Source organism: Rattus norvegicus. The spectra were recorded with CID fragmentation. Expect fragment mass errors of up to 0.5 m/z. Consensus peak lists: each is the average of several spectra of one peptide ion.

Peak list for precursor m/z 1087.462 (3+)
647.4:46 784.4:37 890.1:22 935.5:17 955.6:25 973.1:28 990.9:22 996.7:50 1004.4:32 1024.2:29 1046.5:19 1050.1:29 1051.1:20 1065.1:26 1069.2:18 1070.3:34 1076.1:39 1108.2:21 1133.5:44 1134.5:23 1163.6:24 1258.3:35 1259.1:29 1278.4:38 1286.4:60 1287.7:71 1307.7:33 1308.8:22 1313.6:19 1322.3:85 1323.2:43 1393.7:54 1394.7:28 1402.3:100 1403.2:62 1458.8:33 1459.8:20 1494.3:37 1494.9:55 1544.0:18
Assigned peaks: 647.4 [y7], 784.4 [y8], 1004.4 [y10], 1133.5 [y11], 890.1 [y17^2], 955.6 [y18^2], 1024.2 [y19^2], 1108.2 [y21^2], 1258.3 [y24^2], 1286.4 [y25^2], 1322.3 [y26^2], 1402.3 [y27^2], 1458.8 [y28^2], 973.1 [y28^3], 1494.3 [y29^2], 996.7 [y29^3], 1050.1 [y30^3], 1046.5 [b10], 1307.7 [b24^2], 1544.0 [b30^2], 1163.6 [y22-18^2], 1134.5 [y11 iso1]
Candidate: LC(+57.02)ALC(+57.02)AGGNEPAHMC(+57.02)AANNDEGYHGSSGALR - almost certain
Molecular formula: C130H202N44O47S4; Calculated monoisotopic mass: 3259.3652 Da; Cleavages seen: 16 of 30; Order not shown by the fragments: G8-E10, P11-A12, C15-D20, G22-Y23, G25-L30